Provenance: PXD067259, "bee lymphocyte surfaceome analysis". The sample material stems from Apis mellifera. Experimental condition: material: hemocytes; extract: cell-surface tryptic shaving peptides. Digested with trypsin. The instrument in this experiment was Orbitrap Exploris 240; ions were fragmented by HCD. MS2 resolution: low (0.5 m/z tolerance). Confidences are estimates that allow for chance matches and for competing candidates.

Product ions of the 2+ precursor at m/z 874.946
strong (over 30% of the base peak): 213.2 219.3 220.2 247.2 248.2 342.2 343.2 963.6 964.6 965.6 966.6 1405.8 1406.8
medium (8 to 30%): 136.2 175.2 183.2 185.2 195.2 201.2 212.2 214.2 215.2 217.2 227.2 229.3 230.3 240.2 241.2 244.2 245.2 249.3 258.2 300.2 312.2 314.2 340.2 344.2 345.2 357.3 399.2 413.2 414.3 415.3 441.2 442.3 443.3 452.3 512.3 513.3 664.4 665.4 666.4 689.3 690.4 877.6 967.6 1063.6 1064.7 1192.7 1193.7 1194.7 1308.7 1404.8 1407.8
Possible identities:
#1 FVVPDEVPSDVLYNR 65%
Precursor neutral mass: 1747.877 Da
Peak annotations:
m/z 219.3: a2
m/z 247.2: b2
m/z 963.6: y8
m/z 664.4: y5
m/z 175.2: y1
m/z 136.2: immonium Y
m/z 229.3: b2-H2O
m/z 452.3: y3